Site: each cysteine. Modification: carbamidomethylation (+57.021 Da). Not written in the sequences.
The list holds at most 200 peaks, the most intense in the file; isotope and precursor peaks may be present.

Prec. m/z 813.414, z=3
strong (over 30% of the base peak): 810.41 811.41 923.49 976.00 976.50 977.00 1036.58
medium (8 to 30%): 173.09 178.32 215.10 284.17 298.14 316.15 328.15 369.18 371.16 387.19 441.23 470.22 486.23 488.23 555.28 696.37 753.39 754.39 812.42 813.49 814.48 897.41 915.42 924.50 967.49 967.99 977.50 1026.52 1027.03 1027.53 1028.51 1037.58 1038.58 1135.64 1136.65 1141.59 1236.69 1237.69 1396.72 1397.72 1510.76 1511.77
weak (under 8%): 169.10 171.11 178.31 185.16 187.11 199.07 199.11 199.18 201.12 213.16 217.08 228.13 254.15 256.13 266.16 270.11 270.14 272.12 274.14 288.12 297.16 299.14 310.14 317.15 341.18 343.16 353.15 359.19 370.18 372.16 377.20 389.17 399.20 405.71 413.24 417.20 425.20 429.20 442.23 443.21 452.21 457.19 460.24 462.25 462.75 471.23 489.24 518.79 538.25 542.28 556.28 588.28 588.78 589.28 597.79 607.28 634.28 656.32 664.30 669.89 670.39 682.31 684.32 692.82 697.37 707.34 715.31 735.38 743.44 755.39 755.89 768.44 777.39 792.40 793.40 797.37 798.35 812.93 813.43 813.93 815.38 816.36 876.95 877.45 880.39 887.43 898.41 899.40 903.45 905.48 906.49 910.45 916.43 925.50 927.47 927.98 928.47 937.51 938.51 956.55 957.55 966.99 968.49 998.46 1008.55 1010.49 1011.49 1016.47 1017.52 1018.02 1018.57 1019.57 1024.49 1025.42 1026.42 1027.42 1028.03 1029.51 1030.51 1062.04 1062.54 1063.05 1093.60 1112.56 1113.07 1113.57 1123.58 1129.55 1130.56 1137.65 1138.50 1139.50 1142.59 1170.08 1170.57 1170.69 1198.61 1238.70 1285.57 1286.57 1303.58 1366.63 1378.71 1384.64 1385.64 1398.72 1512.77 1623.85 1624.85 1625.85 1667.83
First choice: VDTATPTELNCTVIIGGPLSDHK, probability 0.99
Modified residues: only the fixed ones
Chemical formula: C104H172N28O37S
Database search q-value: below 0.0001
Order taken from the database: P18-L19, H22-K23
Assigned peaks: 810.41 [y8], 976.50 [y18(2+) iso1], 976.00 [y18(2+)], 923.49 [y9], 1036.58 [y10], 977.00 [y18(2+) iso2], 811.41 [y8 iso1], 924.50 [y9 iso1], 1037.58 [y10 iso1], 470.22 [b5-H2O], 316.15 [b3], 753.39 [y7], 1027.03 [y19(2+) iso1], 284.17 [y2], 1026.52 [y19(2+)], 215.10 [b2], 1135.64 [y11], 298.14 [b3-H2O], 1510.76 [y14], 488.23 [b5], 369.18 [b4-H2O], 977.50 [y18(2+) iso3], 696.37 [y6], 1236.69 [y12], 1511.77 [y14 iso1], 1396.72 [y13], 967.49 [y18-NH3(2+)], 812.42 [y8 iso2], 1237.69 [y12 iso1], 1027.53 [y19(2+) iso2], 328.15 [internal PTE], 967.99 [y18-NH3(2+) iso1], 1136.65 [y11 iso1], 173.09 [internal TA], 486.23 [y4], 387.19 [b4], 441.23 [internal PTEL], 555.28 [internal PTELN], 754.39 [y7 iso1], 1397.72 [y13 iso1], 1038.58 [y10 iso2], 966.99 [y18-H2O(2+)], 389.17 [internal DTAT], 792.40 [y8-H2O], 270.11 [internal DTA-H2O], 217.08 [internal DT], 187.11 [a2], 925.50 [y9 iso2], 274.14 [internal TAT], 1512.77 [y14 iso2], 813.43 [y8 iso3], 256.13 [internal TAT-H2O], 1623.85 [y15], 310.14 [internal PTE-H2O], 1624.85 [y15 iso1], 471.23 [b5-H2O iso1], 462.25 [y9(2+)], 715.31 [internal PTELNC], 1285.57 [b12-H2O], 1113.07 [y21(2+) iso1], 266.16 [y2-H2O], 228.13 [internal LN], 905.48 [y9-H2O], 1028.03 [y19(2+) iso3], 697.37 [y6 iso1], 968.49 [y18-NH3(2+) iso2], 1398.72 [y13 iso2], 1384.64 [b13-H2O], 1238.70 [y12 iso2], 910.45 [b9-H2O], 1062.04 [y20(2+)], 1018.02 [y19-NH3(2+)], 199.11 [internal TP], 1112.56 [y21(2+)], 1018.57 [y10-H2O], 201.12 [internal TV], 1113.57 [y21(2+) iso2], 876.95 [y16(2+)], 489.24 [b5 iso1], 877.45 [y16(2+) iso1], 185.16 [internal VI-CO], 518.79 [y10(2+)], 927.47 [y17(2+)], 288.12 [internal DTA], 927.98 [y17(2+) iso1], 1062.54 [y20(2+) iso1], 928.47 [y17(2+) iso2], 793.40 [y8-H2O iso1], 1137.65 [y11 iso2], 1286.57 [b12-H2O iso1], 797.37 [b8-H2O], 359.19 [a4], 735.38 [y7-H2O], 1170.57 [y22(2+) iso1], 755.89 [y14(2+)], 399.20 [y3], 1063.05 [y20(2+) iso2], 199.07 [internal DT-H2O], 429.20 [internal TPTE], 1625.85 [y15 iso2], 462.75 [y9(2+) iso1], 270.14 [internal ATP], 460.24 [a5], 1024.49 [b10-H2O], 556.28 [internal PTELN iso1], 1385.64 [b13-H2O iso1], 1017.52 [y19-H2O(2+)], 317.15 [b3 iso1], 377.20 [y7(2+)], 1378.71 [y13-H2O], 1019.57 [y10-H2O iso1], 213.16 [internal VI], 299.14 [b3-H2O iso1], 1170.08 [y22(2+)], 405.71 [y8(2+)], 906.49 [y9-H2O iso1], 815.38 [b8], 1667.83 [b16-H2O], 1303.58 [b12], 755.39 [y7 iso2], 171.11 [internal IG], 370.18 [b4-H2O iso1]

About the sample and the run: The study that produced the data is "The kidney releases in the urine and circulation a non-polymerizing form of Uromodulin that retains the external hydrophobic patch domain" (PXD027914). Sample details: organism: Homo sapiens; method: Orbitrap Fusion Lumos, trypsin digest, EThcD. The enzyme used for digestion was trypsin. Fragmented using HCD.